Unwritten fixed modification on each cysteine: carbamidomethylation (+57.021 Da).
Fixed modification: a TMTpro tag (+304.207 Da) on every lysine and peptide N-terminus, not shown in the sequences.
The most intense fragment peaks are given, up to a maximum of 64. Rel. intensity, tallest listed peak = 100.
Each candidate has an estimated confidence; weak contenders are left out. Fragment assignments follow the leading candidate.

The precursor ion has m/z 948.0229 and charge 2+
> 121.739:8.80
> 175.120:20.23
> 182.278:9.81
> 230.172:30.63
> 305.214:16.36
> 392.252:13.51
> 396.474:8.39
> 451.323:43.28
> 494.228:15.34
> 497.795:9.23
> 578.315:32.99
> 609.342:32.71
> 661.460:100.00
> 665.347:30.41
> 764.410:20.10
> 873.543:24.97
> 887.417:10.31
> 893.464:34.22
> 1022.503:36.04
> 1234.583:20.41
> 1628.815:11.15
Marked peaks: 305.214 whole tag, 392.252 b1+, 451.323 y1+, 578.315 b3+, 661.460 y3+, 665.347 b4+, 764.410 b5+, 873.543 y5+, 893.464 b6+, 1022.503 b7+, 1234.583 b9+
Call: SADSVEEPDPLK (0.99)
Mods: only the fixed ones; Cleavages seen: 8 of 11; Protein match: Junctional cadherin 5-associated protein (Jcad, Q5DTX6); Position in protein: 1245-1256; Observed mass: 1894.031 Da; Residues whose order the peaks leave open: A2-D3, P8-D9, P10-L11

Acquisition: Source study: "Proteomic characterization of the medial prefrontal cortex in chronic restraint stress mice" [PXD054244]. In terms of species, the sample is from Mus musculus. Experimental condition: material: medial prefrontal cortex. The proteins had been digested by trypsin. Run on Orbitrap Fusion Lumos.